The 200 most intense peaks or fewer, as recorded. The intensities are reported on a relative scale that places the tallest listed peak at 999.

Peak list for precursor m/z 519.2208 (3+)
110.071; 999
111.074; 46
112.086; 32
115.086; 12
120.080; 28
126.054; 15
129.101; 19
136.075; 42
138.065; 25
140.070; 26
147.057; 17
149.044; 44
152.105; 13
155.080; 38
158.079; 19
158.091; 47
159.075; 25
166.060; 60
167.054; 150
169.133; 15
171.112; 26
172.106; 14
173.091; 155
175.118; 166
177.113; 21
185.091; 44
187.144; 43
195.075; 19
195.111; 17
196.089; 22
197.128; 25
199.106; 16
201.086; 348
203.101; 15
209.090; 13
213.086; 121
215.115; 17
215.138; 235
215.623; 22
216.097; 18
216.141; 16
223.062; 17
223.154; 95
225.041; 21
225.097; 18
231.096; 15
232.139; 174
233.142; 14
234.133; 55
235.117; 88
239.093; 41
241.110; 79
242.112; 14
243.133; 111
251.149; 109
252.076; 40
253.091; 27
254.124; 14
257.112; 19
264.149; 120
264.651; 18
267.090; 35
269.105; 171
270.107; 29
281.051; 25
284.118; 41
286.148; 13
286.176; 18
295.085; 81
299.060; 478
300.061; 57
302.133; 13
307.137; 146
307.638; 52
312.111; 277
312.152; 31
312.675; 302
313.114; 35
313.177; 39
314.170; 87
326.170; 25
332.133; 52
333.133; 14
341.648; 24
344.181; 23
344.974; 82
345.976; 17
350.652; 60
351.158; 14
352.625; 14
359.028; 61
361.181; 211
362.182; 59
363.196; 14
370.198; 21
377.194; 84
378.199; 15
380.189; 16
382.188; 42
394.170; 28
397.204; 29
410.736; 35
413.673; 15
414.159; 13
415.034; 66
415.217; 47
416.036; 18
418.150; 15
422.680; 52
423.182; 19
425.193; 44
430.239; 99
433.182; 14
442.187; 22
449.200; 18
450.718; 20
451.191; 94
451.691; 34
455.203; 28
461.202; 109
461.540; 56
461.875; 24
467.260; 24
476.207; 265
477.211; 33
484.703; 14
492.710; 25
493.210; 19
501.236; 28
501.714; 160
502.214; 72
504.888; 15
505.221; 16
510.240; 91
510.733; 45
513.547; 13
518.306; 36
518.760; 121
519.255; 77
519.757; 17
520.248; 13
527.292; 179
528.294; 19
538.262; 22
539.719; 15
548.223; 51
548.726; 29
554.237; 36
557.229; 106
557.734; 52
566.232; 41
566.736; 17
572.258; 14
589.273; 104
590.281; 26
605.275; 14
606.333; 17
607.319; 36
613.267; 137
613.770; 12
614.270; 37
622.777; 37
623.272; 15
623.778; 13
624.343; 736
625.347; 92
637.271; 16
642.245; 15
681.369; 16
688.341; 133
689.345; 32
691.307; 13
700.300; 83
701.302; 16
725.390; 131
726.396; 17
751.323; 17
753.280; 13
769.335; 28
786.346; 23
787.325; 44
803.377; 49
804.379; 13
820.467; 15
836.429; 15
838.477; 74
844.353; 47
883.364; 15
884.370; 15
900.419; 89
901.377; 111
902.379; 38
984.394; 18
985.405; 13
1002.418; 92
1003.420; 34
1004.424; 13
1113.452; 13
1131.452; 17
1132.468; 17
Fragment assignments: imm(H) (110.071), b2 (312.111), y4 (476.207), y3 (361.181), y2 (232.139), y1 (175.118), y10^2 (501.714), y5^2 (307.137), y5 (613.267), y9 (901.377), y11-H2O^2 (557.229), y9^2 (451.191), y10 (1002.418), y6 (700.300), y10^2 13C (502.214), y6^2 (350.652), HLE-H2O internal (362.182), y11-H2O^2 13C (557.734), y8^2 (422.680), y5^2 13C (307.638), y1-NH3 (158.091), y8 (844.353), imm(H) 13C (111.074), y7 (787.325), b3 (425.193), y11^2 (566.232), a2 (284.118), y9 13C (902.379), y5 13C (614.270), y12^2 (622.777), b4 (554.237), b2 13C (313.114), y9^2 13C (451.691), y10 13C (1003.420), y4 13C (477.211), imm(R-NH3) (112.086), a3 (397.204), y7^2 (394.170), b7 (769.335), LET-H2O internal (326.170), y10-H2O^2 (492.710), y6-H2O^2 (341.648), LET internal (344.181), y9-H2O^2 (442.187), y8^2 13C (423.182), y10-H2O^2 13C (493.210), TGG internal (216.097), y2-NH3 (215.115), y11^2 13C (566.736), b7-H2O (751.323), a1 (147.057), y11 (1131.452), HLE internal (380.189), b5-H2O (637.271), y6 13C (701.302), y9-H2O (883.364), y9-H2O 13C (884.370), y8-H2O^2 (413.673), y2 13C (233.142), y6^2 13C (351.158), y10 13C2 (1004.424), y13^2 (691.307), y11-H2O (1113.452), precursor-NH3^3 (513.547)
Putative IDs: {"[+43.0058]-MHLETGGSSHDEGR": "85%", "something unlisted": "15%"}
Chemical formula: C60H94N22O25S
Monoisotopic mass: 1554.6481 Da
Error: -4.8 ppm
Share of listed intensity explained: 37%
Backbone bonds with an ion: 13 of 13
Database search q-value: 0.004
Protein's organism: Nitrospira moscoviensis

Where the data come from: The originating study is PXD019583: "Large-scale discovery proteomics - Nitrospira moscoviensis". The sample was taken from Nitrospira moscoviensis. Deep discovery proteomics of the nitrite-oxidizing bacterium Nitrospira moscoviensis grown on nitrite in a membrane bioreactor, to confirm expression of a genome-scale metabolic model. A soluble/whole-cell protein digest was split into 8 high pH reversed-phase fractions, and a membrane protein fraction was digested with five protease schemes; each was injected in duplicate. Conditions of this sample: run type: fraction series; strain: M-1; genome: NZ_CP011801.1; material: cells; medium: NOB mineral salts medium with nitrite; setting: membrane bioreactor, steady state; extract: soluble protein fraction, high pH reversed-phase fractionated; fraction: high pH fraction 2. Proteins were subjected to digestion with trypsin. Which instrument? Q Exactive.